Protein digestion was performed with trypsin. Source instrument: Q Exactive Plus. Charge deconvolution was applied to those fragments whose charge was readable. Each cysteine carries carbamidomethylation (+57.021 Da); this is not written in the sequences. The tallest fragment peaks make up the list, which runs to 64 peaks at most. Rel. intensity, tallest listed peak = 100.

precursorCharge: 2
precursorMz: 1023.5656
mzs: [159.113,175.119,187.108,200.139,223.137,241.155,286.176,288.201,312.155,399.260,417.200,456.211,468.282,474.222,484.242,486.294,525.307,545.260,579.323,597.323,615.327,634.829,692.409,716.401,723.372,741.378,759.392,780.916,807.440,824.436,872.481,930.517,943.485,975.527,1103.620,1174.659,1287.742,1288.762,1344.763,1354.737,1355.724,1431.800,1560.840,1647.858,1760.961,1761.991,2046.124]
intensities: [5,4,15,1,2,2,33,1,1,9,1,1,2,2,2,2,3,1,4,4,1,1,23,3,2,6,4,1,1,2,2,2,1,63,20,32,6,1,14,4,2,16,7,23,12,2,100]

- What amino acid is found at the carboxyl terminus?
  Arginine [R].

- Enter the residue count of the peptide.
  It contains 19 residues.

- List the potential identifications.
  SVVISESGIAKPADIQYLR
Chance of being right: 0.99

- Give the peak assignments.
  {"159.11": "a2", "175.12": "y1", "187.11": "b2", "200.14": "internal-AK", "286.18": "b3", "288.20": "y2", "399.26": "b4", "417.20": "internal-ISES", "468.28": "b5-H2O", "486.29": "b5", "579.32": "y4", "597.32": "b6-H2O", "615.33": "b6", "692.41": "y5", "716.40": "y13++", "741.38": "b8-H2O", "759.39": "b8", "780.92": "y14++", "807.44": "y6", "824.44": "y15++", "872.48": "b9", "930.52": "y17++", "975.53": "y8", "1103.62": "y9", "1174.66": "y10", "1287.74": "y11", "1344.76": "y12", "1354.74": "b14", "1431.80": "y13", "1560.84": "y14", "1647.86": "y15", "1760.96": "y16", "2046.12": "precursor"}

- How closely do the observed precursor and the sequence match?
  Referenced to the computed m/z of 1023.5651, the error is +0.5 ppm.

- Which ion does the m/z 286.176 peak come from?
  The identity of the m/z 286.176 peak is b3: the first 3 residues (SVV), charge 1+.